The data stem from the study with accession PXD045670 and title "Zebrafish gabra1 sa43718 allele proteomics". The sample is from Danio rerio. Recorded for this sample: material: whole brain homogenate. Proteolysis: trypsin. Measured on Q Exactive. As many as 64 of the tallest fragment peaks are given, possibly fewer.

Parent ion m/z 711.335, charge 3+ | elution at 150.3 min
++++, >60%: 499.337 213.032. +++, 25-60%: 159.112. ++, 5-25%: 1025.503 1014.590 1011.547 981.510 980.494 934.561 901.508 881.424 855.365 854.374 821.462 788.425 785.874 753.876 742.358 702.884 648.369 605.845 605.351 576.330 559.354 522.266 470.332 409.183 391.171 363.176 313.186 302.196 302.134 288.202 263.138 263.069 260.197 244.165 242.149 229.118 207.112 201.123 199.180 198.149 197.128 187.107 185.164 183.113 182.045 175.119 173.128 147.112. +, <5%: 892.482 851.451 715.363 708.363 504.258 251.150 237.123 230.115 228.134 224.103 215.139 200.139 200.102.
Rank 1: SVDM(+15.99)LSDM(+15.99)LQEHDEPILK (99%)
Calculated mass: 2130.9813 Da; Backbone bonds with an ion: 9 of 17; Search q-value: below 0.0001; Protein match: Nucleosome assembly protein 1-like 4b isoform X1 (nap1l4b, A0AC58FZ21); Location: 166-183; Neutral mass: 2130.983 Da; Order not fixed by the main ion series: S1-V2, M4-L5, D7-Q10, H12-E14, P15-I16
Matched peaks:
147.112: y1
260.197: y2
470.332: y4
851.451: y7
980.494: y8
742.358: y12++
785.874: y13++
187.107: b2
302.134: b3
753.876: y13-CH4SO++
159.112: a2